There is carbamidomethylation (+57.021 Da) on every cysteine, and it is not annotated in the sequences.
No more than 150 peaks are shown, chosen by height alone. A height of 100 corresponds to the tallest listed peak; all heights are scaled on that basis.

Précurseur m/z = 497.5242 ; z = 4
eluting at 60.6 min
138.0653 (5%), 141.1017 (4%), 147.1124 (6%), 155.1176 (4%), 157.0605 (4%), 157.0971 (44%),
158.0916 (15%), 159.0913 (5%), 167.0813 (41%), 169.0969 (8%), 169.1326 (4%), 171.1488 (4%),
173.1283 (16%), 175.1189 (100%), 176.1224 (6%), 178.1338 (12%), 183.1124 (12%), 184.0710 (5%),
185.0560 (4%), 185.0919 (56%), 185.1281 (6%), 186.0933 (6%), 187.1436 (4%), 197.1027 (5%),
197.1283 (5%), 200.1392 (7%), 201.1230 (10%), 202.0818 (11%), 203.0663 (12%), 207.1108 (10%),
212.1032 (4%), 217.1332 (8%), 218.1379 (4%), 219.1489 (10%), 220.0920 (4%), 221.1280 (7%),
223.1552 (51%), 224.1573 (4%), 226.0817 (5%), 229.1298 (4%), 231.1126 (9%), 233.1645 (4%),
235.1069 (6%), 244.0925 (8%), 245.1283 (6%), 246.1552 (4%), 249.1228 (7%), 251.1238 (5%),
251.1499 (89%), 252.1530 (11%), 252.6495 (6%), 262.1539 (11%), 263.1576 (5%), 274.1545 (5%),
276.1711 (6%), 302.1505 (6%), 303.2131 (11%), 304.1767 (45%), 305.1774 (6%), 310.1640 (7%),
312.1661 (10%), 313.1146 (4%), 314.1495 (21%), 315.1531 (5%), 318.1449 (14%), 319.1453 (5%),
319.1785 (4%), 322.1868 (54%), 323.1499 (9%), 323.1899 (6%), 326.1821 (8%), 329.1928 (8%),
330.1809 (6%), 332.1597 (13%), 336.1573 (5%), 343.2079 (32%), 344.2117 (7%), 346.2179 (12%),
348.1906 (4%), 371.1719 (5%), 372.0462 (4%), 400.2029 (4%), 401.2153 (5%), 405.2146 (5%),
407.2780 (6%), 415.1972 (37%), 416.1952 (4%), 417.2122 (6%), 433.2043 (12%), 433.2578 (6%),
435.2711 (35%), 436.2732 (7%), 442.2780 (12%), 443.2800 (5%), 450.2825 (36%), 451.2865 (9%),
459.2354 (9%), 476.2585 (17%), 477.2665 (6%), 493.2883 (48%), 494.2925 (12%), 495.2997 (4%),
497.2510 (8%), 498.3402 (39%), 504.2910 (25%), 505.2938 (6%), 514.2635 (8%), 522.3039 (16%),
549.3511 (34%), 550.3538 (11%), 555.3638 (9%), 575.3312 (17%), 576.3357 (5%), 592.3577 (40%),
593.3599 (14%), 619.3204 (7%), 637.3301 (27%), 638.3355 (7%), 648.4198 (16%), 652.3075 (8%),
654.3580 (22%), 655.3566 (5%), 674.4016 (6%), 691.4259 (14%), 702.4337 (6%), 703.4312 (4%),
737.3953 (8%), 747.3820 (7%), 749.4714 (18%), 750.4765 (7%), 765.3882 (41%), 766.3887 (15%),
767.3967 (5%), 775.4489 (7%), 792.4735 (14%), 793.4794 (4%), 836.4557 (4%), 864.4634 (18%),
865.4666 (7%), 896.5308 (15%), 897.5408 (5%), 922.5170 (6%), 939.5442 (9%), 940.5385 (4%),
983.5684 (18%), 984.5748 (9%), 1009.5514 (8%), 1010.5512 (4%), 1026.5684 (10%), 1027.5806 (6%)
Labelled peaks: 175.1189 (y1), 251.1499 (b2), 185.0919 (int PS), 322.1868 (b3), 223.1552 (a2), 493.2883 (y3), 304.1767 (b3-H2O), 157.0971 (int PS-CO), 167.0813 (int PS-H2O), 765.3882 (b7), 592.3577 (y4), 435.2711 (b4), 637.3301 (b6), 504.2910 (b5-H2O), 314.1495 (int PSF-H2O), 864.4634 (b8), 476.2585 (y3-NH3), 575.3312 (y4-NH3), 173.1283 (int LS-CO), 522.3039 (b5), 158.0916 (y1-NH3), 766.3887 (b7 13C), 593.3599 (y4 13C), 792.4735 (y6), 691.4259 (y5), 318.1449 (int SFT-H2O), 332.1597 (int PSF), 494.2925 (y3 13C), 183.1124 (int LS-H2O), 433.2043 (int PSFT), 346.2179 (y2), 203.0663 (int SD), 252.1530 (b2 13C), 1026.5684 (y8), 207.1108 (int SF-CO), 201.1230 (int LS), 939.5442 (y7), 231.1126 (int FT-H2O), 1009.5514 (y8-NH3), 329.1928 (y2-NH3), 244.0925 (int DQ), 737.3953 (a7), 865.4666 (b8 13C), 747.3820 (b7-H2O), 638.3355 (b6 13C), 221.1280 (int FT-CO), 249.1228 (int FT), 436.2732 (b4 13C), 310.1640 (b6-H2O^2+), 775.4489 (y6-NH3), 619.3204 (b6-H2O), 305.1774 (b3-H2O 13C), 323.1899 (b3 13C), 674.4016 (y5-NH3), 407.2780 (a4), 1027.5806 (y8 13C), 505.2938 (b5-H2O 13C), 922.5170 (y7-NH3), 235.1069 (int SF), 477.2665 (y3-NH3 13C), 330.1809 (int FTV-H2O), 186.0933 (int PS 13C), 176.1224 (y1 13C), 185.1281 (int LA), 252.6495 (b5-H2O^2+), 576.3357 (y4-NH3 13C), 336.1573 (int SFT), 197.1283 (int VP), 319.1453 (int SFT-H2O 13C), 315.1531 (int PSF-H2O 13C), 767.3967 (b7 13C2), 495.2997 (y3 13C2), 348.1906 (int FTV), 185.0560 (int SD-H2O), 319.1785 (int FK[Carbamyl]), 224.1573 (a2 13C), 169.1326 (int VP-CO), 793.4794 (y6 13C), 1010.5512 (y8-NH3 13C)
ID: HLALSDQVPSFTVVFK[Carbamyl]R, probability 0.90
Molecular formula: C91H143N25O25 | Monoisotopic mass: 1986.0687 Da | Precursor error: -0.5 ppm | Intensity explained: 66% | Backbone bonds with an ion: 15 of 16 | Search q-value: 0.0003 | Observed mass: 1986.068 Da

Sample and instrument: The enzyme used for digestion was trypsin. Spectra were acquired by HCD fragmentation.